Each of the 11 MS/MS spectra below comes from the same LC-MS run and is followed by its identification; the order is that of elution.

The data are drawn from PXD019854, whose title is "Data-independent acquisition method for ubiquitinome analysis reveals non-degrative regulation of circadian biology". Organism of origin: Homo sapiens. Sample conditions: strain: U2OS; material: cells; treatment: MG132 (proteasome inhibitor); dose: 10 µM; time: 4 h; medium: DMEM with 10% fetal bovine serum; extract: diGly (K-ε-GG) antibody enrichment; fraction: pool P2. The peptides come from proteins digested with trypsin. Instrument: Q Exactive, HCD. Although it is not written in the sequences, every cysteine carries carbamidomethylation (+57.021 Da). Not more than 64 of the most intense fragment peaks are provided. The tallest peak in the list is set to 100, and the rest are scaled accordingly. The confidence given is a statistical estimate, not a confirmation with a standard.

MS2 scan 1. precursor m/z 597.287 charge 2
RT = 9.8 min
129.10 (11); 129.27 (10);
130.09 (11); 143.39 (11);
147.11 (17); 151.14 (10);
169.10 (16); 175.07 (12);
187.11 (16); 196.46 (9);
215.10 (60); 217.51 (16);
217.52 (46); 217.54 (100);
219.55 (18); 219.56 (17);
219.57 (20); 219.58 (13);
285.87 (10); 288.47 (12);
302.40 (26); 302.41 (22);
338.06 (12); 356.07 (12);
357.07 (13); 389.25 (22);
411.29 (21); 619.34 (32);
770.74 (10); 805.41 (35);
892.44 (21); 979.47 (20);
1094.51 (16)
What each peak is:
147.11: y1 +K
389.25: y2 +K[GG]
619.34: y4 +TE
805.41: y6 +GE
892.44: y7 +S
979.47: y8 +S
1094.51: y9 +D
215.10: b2 +VD
129.10: y1-H2O
130.09: y1-NH3
187.11: a2
Match: VDSSGETEK[GG]K
Reliability: 99%
Explained intensity: 37%; Precursor neutral mass: 1192.559 Da; Order taken from the database: G5-E6, T7-E8

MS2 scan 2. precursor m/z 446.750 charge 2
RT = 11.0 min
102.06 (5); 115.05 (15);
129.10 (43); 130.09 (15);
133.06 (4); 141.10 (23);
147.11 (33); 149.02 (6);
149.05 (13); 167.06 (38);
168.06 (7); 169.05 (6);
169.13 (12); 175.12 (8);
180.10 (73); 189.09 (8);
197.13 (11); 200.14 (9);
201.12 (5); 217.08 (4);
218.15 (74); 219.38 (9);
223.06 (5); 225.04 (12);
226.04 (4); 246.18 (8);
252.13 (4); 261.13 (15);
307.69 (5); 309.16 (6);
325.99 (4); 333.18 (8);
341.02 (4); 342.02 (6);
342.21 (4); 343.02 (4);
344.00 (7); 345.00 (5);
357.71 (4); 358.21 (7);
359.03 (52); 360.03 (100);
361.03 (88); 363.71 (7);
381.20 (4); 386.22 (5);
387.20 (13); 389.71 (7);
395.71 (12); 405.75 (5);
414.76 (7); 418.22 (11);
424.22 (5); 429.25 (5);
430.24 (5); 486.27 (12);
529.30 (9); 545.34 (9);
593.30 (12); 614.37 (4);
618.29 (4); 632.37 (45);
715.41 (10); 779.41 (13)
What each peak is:
147.11: y1 +K
246.18: y2 +V
545.34: y4 +GK[GG]
632.37: y5 +S
779.41: y6 +M[Oxidation]
261.13: b2 +LM[Oxidation]
129.10: y1-H2O
130.09: y1-NH3
614.37: y5-H2O
307.69: y5-H2O 2+
715.41: y6-CH4SO
381.20: y6-H2O 2+
197.13: b2-CH4SO
Match: LM[Oxidation]SGK[GG]VK
Reliability: 90%
Alternative assignments: LM[Oxidation]SERIK, probability 5%
Explained intensity: 22%; Precursor neutral mass: 891.485 Da; Order taken from the database: G4-K5

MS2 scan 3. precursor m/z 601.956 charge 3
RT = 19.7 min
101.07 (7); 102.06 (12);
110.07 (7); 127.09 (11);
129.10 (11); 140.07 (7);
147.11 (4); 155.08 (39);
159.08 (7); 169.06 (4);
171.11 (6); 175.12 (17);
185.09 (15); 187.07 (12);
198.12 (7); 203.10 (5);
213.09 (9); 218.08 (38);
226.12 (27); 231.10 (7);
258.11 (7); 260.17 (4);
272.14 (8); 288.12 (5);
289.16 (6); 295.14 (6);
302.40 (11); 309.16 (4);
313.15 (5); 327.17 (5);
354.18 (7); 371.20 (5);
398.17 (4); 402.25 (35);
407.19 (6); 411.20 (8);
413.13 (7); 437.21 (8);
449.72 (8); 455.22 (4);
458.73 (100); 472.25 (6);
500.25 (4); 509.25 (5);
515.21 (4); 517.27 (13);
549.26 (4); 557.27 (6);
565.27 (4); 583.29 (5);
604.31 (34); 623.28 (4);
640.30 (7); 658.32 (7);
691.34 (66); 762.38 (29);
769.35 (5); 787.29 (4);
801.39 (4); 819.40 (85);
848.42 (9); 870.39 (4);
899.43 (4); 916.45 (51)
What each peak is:
175.12: y1 +R
289.16: y2 +N
402.25: y3 +L
517.27: y4 +D
604.31: y5 +S
691.34: y6 +S
762.38: y7 +A
819.40: y8 +G
916.45: y9 +P
458.73: y9 2+
509.25: y10 2+ +T
231.10: b2 +ET
658.32: b5 +K[GG]QG
557.27: b10 2+
272.14: y2-NH3
500.25: y4-NH3
801.39: y8-H2O
899.43: y9-NH3
449.72: y9-H2O 2+
213.09: b2-H2O
455.22: b3-H2O
583.29: b4-H2O
640.30: b5-H2O
769.35: b6-H2O
870.39: b7-H2O
102.06: a1
203.10: a2
127.09: internal-PG-CO
155.08: internal-PG
159.08: internal-AS
169.06: internal-GE-H2O
187.07: internal-GE
226.12: internal-PGA
288.12: internal-GET
313.15: internal-PGAS
327.17: internal-TPGA
371.20: internal-K[GG]Q
472.25: internal-TK[GG]Q
515.21: internal-PGASSD
101.07: immonium Q
Match: ETK[GG]QGETPGASSDLNR
Reliability: 99%
Explained intensity: 78%; Precursor neutral mass: 1802.846 Da; Order taken from the database: E1-T2, K3-G5

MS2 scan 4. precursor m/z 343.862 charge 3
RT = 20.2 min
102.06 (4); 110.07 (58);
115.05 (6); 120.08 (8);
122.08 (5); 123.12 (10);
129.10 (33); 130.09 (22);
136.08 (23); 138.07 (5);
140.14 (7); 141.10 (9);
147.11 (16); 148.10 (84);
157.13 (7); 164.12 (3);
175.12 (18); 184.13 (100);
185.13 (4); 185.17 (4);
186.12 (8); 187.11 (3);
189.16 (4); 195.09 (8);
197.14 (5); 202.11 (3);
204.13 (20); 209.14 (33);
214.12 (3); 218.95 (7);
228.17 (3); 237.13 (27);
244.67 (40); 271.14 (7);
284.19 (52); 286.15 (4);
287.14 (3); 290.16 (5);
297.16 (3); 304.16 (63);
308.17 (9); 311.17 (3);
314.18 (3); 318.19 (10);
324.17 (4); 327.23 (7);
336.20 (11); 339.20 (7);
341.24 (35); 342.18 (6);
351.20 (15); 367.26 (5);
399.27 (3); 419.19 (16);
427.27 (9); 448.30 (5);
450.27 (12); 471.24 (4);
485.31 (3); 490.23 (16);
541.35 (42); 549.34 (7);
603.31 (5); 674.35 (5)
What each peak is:
175.12: y1 +R
304.16: y2 +E
419.19: y3 +D
490.23: y4 +A
603.31: y5 +L
674.35: y6 +A
427.27: b3 +IK[GG]A
286.15: y2-H2O
287.14: y2-NH3
339.20: b2-NH3
399.27: a3
102.06: immonium E
Match: IK[GG]ALADER
Reliability: 99%
Explained intensity: 16%; Precursor neutral mass: 1028.564 Da; Order taken from the database: I1-K2

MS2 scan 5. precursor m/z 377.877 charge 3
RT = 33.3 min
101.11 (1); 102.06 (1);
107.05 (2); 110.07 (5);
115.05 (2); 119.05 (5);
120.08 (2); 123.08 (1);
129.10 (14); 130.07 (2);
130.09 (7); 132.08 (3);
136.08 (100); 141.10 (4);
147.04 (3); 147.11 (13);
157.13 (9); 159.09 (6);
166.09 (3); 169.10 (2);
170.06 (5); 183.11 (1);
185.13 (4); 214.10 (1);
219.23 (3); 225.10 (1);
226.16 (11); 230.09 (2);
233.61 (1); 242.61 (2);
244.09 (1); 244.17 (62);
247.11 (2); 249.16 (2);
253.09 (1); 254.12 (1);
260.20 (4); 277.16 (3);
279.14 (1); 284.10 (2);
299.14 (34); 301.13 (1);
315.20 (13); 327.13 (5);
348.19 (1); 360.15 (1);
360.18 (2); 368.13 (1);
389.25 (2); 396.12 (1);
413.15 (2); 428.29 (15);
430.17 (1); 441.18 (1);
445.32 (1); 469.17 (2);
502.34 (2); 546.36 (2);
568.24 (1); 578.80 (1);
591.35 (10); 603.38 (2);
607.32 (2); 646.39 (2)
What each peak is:
147.11: y1 +K
260.20: y2 +L
502.34: y3 +K[GG]
603.38: y4 +T
301.13: b2 +WN
430.17: b3 +E
129.10: y1-H2O
130.09: y1-NH3
284.10: b2-NH3
413.15: b3-NH3
101.11: immonium K
102.06: immonium E
159.09: immonium W
Match: WNEVTK[GG]LK
Reliability: 90%
Explained intensity: 14%; Precursor neutral mass: 1130.609 Da; Order taken from the database: W1-N2

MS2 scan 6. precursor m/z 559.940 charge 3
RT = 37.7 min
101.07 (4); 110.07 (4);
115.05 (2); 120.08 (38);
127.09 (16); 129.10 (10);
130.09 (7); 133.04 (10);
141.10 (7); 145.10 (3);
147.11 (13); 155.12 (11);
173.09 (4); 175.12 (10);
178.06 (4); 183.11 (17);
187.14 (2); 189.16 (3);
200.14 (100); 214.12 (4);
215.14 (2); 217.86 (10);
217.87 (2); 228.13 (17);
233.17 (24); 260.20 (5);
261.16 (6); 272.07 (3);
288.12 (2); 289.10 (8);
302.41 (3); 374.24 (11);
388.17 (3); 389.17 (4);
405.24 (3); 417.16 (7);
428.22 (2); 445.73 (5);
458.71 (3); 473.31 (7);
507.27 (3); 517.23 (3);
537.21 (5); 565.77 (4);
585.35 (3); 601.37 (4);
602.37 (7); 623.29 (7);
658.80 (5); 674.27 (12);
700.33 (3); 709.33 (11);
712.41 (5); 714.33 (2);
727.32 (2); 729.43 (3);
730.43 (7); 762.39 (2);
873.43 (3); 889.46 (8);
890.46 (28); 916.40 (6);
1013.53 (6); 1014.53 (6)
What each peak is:
175.12: y1 +R
537.21: y4 +CSD
674.27: y5 +H
916.40: y6 +K[GG]
458.71: y6 2+
565.77: y8 2+ +TI
623.29: y9 2+ +D
658.80: y10 2+ +A
709.33: y11 2+ +T
261.16: b2 +FL
700.33: y11-H2O 2+
233.17: a2
288.12: internal-TAD
389.17: internal-TADT
110.07: immonium H
120.08: immonium F
133.04: immonium C(cam)
Match: FLTADTIK[GG]HCSDR
Reliability: 99%
Explained intensity: 28%; Precursor neutral mass: 1676.798 Da; Order taken from the database: F1-L2, T6-I7, C10-D12
Likely interfering peptide: NICQQVNIK (2+, m/z 558.80): y1 147.11, b2 228.13, y2 260.20, y3 374.24, b3 388.17, y4 473.31, y5 601.37, y6 729.43, y7 889.46

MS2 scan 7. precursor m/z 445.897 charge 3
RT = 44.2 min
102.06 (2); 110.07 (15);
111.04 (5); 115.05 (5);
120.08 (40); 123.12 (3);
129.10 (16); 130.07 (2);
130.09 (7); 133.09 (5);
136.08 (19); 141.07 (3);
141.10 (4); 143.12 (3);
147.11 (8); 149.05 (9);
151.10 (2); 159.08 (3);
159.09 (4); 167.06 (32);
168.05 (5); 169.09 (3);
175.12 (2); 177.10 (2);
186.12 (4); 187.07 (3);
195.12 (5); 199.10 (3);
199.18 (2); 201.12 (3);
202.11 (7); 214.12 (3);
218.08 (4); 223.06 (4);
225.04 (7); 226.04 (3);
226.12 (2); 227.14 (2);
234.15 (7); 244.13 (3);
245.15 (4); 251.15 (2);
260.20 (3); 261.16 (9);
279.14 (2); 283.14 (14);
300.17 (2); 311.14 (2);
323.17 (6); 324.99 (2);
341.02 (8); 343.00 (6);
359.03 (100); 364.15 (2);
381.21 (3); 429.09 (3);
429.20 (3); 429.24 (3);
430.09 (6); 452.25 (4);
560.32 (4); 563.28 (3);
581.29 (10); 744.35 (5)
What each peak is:
147.11: y1 +K
261.16: y2 +N
560.32: y4 +LW
187.07: b2 +AD
129.10: y1-H2O
130.09: y1-NH3
244.13: y2-NH3
159.08: a2
159.09: immonium W
Match: ADK[GG]VTM[Oxidation]LWNK
Reliability: 90%
Explained intensity: 12%; Precursor neutral mass: 1334.669 Da; Order taken from the database: A1-D2, K3-M6, L7-W8

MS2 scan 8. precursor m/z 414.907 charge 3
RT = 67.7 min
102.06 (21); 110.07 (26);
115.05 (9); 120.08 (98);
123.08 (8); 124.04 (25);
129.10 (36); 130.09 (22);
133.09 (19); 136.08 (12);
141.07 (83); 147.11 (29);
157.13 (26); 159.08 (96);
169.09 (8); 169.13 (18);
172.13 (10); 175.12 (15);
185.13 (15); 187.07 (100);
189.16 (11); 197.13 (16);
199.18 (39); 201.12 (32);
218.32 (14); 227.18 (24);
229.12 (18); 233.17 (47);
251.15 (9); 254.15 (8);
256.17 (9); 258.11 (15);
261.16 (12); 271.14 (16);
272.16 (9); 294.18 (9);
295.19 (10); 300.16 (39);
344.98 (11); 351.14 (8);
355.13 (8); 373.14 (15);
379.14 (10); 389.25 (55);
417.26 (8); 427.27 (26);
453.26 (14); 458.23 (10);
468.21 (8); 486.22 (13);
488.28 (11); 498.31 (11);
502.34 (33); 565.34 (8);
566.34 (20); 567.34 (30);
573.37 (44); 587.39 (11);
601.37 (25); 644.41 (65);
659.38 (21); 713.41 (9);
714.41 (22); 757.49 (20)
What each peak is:
147.11: y1 +K
389.25: y2 +K[GG]
502.34: y3 +L
573.37: y4 +A
644.41: y5 +A
757.49: y6 +L
187.07: b2 +GE
258.11: b3 +A
373.14: b4 +D
486.22: b5 +I
129.10: y1-H2O
130.09: y1-NH3
355.13: b4-H2O
468.21: b5-H2O
159.08: a2
458.23: a5
256.17: internal-LAA
300.16: internal-ADI
427.27: internal-ALK[GG]
498.31: internal-AALK[GG]
102.06: immonium E
Match: GEADILAALK[GG]K
Reliability: 99%
Explained intensity: 44%; Precursor neutral mass: 1241.699 Da; Order taken from the database: G1-E2

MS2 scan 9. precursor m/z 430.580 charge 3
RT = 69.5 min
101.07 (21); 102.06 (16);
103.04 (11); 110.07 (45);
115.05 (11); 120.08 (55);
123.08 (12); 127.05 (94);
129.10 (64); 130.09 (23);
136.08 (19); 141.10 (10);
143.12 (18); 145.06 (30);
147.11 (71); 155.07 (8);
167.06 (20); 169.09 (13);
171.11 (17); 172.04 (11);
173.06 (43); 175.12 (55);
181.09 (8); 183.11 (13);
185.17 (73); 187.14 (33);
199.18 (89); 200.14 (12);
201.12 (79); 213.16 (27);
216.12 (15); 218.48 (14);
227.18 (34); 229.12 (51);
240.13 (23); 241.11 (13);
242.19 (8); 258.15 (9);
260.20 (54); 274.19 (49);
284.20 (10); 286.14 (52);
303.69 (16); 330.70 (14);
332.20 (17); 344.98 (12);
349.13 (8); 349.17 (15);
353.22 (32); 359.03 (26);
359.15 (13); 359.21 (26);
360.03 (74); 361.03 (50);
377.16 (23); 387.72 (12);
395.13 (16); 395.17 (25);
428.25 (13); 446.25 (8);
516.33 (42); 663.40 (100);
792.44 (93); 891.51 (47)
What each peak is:
175.12: y1 +R
274.19: y2 +V
516.33: y3 +K[GG]
663.40: y4 +F
332.20: y4 2+
792.44: y5 +E
891.51: y6 +V
446.25: y6 2+
173.06: b2 +GD
286.14: b3 +L
387.72: y5-H2O 2+
145.06: a2
258.15: a3
102.06: immonium E
120.08: immonium F
Match: GDLIVEFK[GG]VR
Reliability: 99%
Explained intensity: 31%; Precursor neutral mass: 1288.718 Da; Order taken from the database: G1-D2

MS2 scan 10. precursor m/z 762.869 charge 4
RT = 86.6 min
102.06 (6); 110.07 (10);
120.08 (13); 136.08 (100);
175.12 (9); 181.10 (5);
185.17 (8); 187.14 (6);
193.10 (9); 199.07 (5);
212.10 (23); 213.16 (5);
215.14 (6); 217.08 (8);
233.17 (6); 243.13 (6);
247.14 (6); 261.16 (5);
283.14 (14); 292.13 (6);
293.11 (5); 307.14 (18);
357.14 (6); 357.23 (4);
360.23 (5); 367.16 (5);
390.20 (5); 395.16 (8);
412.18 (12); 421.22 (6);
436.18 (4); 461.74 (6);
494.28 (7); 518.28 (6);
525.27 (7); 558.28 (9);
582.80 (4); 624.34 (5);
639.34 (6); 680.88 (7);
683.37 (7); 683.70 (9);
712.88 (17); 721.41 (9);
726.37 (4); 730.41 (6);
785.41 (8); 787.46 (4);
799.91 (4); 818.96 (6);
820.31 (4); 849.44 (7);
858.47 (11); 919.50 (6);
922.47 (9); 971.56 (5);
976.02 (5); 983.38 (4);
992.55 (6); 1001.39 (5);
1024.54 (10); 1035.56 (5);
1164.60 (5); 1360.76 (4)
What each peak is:
175.12: y1 +R
421.22: y3 +VM[Oxidation]
558.28: y4 +H
785.41: y6 +NI
922.47: y7 +H
461.74: y7 2+
1035.56: y8 +I
518.28: y8 2+
1164.60: y9 +E
582.80: y9 2+
639.34: y10 2+ +L
712.88: y11 2+ +F
818.96: y13 2+ +LV
976.02: y16 2+ +NAE
1024.54: y17 2+ +P
683.37: y17 3+
1001.39: b10
357.23: y3-CH4SO
494.28: y4-CH4SO
721.41: y6-CH4SO
858.47: y7-CH4SO
971.56: y8-CH4SO
1360.76: y11-CH4SO
680.88: y11-CH4SO 2+
992.55: y17-CH4SO 2+
820.31: b9-H2O
983.38: b10-H2O
185.17: internal-LV-CO
199.07: internal-ES-H2O
212.10: internal-PN
213.16: internal-LV
215.14: internal-EL-CO
217.08: internal-ES
233.17: internal-FL-CO
243.13: internal-EL
247.14: internal-VF
261.16: internal-FL
283.14: internal-PNA
293.11: internal-YE
360.23: internal-LVF
390.20: internal-FLE
412.18: internal-PNAE
525.27: internal-PNAEL
624.34: internal-PNAELV
102.06: immonium E
110.07: immonium H
120.08: immonium F
136.08: immonium Y
683.70: y17 3+ M+1
Match: GGGYESESAYPNAELVFLEIHNIHVM[Oxidation]R
Reliability: 90%
Explained intensity: 82%; Precursor neutral mass: 3047.447 Da; Order taken from the database: G1-Y10, N12-E14, L15-V16, N22-I23, V25-M26

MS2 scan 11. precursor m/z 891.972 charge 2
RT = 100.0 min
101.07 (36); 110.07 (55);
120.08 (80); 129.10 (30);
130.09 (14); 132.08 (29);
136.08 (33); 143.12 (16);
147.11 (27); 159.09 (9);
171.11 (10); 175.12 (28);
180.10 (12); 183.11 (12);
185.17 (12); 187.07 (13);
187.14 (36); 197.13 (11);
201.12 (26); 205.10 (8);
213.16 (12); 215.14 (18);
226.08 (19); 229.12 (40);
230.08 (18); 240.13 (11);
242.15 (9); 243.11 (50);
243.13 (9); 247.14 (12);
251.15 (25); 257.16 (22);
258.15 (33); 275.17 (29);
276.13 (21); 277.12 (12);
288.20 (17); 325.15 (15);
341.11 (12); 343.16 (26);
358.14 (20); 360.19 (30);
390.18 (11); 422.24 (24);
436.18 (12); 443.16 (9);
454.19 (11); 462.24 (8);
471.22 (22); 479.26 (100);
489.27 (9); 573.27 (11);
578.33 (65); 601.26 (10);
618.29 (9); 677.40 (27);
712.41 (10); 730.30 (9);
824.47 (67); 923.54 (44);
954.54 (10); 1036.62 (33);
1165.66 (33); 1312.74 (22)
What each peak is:
147.11: y1 +K
275.17: y2 +Q
422.24: y3 +F
479.26: y4 +G
578.33: y5 +V
677.40: y6 +V
824.47: y7 +F
923.54: y8 +V
1036.62: y9 +L
1165.66: y10 +E
1312.74: y11 +F
229.12: b2 +LD
343.16: b3 +N
471.22: b4 +Q
618.29: b5 +F
129.10: y1-H2O
130.09: y1-NH3
257.16: y2-H2O
258.15: y2-NH3
462.24: y4-NH3
325.15: b3-H2O
454.19: b4-NH3
601.26: b5-NH3
730.30: b6-NH3
201.12: a2
185.17: internal-LV-CO
205.10: internal-GF
213.16: internal-LV
215.14: internal-EL-CO
230.08: internal-DN
243.11: internal-NQ
243.13: internal-EL
247.14: internal-VF
276.13: internal-QF
277.12: internal-FE
358.14: internal-DNQ
390.18: internal-NQF
489.27: internal-FELV
101.07: immonium Q
120.08: immonium F
Match: LDNQFELVFVVGFQK
Reliability: 99%
Explained intensity: 71%; Precursor neutral mass: 1781.929 Da; Order taken from the database: L1-D2